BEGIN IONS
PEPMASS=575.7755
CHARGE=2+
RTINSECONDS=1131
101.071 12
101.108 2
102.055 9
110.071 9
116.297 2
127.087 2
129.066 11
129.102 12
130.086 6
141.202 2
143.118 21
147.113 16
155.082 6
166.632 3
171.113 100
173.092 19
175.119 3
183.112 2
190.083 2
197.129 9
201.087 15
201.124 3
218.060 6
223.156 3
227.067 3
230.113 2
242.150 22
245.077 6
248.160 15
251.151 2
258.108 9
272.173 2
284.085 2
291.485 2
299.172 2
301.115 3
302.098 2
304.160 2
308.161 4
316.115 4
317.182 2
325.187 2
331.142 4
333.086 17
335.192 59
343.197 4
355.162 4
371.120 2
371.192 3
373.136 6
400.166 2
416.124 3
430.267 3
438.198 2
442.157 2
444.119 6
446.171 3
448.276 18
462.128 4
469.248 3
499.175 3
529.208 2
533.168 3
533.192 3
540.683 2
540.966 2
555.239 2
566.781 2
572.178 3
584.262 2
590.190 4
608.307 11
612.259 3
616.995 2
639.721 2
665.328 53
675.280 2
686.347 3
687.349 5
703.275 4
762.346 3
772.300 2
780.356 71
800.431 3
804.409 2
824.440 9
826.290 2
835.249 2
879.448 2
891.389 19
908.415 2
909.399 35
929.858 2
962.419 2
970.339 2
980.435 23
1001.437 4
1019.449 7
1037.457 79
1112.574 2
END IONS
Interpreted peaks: y(1) +K 147.113, y(2) +T 248.160, y(3) +S 335.192, y(4) +I 448.276, y(5) +C(cam) 608.307, y(6) +G 665.328, y(7) +D 780.356, y(8) +E 909.399, y(9) +A 980.435, y(10) +G 1037.457, b(2) +LG 171.113, b(3) +A 242.150, b(4) +E 371.192, b(7) +DGC(cam) 703.275, y(1)-H2O 129.102, y(1)-NH3 130.086, y(3)-H2O 317.182, y(4)-H2O 430.267, y(7)-H2O 762.346, y(8)-H2O 891.389, y(9)-H2O 962.419, y(10)-H2O 1019.449, a(2) 143.118, a(4) 343.197, a(7) 675.280, int(GA-CO) 101.071, int(GA) 129.066, int(AE-CO) 173.092, int(IS-H2O) 183.112, int(AE) 201.087, int(IS) 201.124, int(GC(cam)) 218.060, int(ED-H2O) 227.067, int(ED) 245.077, int(GAE) 258.108, int(EDG-H2O) 284.085, int(EDG) 302.098, int(AED) 316.115, int(GC(cam)I) 331.142, int(DGC(cam)) 333.086, int(GAED) 373.136, int(DGC(cam)I) 446.171, int(EDGC(cam)) 462.128, imm. K 101.108, imm. E 102.055
Ranked matches:
1. LGAEDGC(cam)ISTK [99%]
Modified residues: carbamidomethylation on C7; Molecular formula: C46H79N13O19S; Bond coverage: 10 of 10; Taxon: Homo sapiens

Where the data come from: Source species: Homo sapiens. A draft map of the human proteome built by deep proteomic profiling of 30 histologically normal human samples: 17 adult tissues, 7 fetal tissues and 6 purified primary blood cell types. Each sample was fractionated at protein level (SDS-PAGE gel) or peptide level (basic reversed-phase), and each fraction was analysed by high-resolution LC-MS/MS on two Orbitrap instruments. Experimental condition: clinical group: histologically normal; time: adult; material: heart; extract: basic reversed-phase peptide fractionation; method: basic reversed-phase fractionation, LTQ Orbitrap Velos; fraction: 06. Precursor fragmentation: HCD.